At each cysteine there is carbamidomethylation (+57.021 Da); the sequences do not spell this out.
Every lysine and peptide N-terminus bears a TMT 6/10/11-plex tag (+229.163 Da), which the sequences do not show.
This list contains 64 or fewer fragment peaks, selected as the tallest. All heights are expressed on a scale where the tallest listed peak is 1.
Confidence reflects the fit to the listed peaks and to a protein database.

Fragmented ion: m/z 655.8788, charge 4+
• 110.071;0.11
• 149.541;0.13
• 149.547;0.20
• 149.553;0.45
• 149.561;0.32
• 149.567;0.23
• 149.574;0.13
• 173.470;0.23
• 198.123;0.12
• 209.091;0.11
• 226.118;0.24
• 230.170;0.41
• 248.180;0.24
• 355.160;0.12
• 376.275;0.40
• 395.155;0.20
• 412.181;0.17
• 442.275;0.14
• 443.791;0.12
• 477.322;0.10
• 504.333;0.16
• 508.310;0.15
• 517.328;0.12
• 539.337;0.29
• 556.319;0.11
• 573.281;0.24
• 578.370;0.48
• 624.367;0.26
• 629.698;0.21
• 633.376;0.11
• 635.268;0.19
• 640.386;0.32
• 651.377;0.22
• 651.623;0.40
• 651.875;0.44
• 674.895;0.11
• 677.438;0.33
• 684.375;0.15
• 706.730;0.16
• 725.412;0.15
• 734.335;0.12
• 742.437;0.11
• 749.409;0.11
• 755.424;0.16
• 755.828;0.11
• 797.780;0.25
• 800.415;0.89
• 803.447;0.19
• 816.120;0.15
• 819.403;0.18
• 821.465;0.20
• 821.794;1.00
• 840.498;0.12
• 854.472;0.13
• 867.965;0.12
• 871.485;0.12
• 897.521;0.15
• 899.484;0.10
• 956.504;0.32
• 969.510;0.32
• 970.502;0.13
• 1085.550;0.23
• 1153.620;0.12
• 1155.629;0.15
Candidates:
  GKEIEQEKEQTEQK (confidence 99%)
Modified residues: only the fixed ones
Elemental formula: C102[13C]16H198N24[15N]4O37
Error: -1.1 ppm
Precursor neutral mass: 2619.486 Da
Annotated peaks: 651.875 parent-NH3++++ isotope; 230.170 cleaved tag; 651.623 parent-NH3++++; 376.275 y1+; 651.377 parent-H2O++++; 629.698 b10+++; 803.447 y9++; 504.333 y2+; 508.310 b5++; 867.965 y10++; 443.791 b4++; 674.895 y7++; 633.376 y3+

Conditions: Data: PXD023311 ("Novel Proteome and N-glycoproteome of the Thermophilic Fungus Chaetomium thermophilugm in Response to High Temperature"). The analysed material came from Thermochaetoides thermophila. Sample conditions: strain: CGMCC 3.17990; material: mycelium; medium: CCM medium; time: 3 days growth; temperature: 30, 50 and 55 °C mixed in one TMT set; fraction: 7. The protein sample was treated with trypsin for digestion. Instrument = Q Exactive Plus; fragmentation = HCD.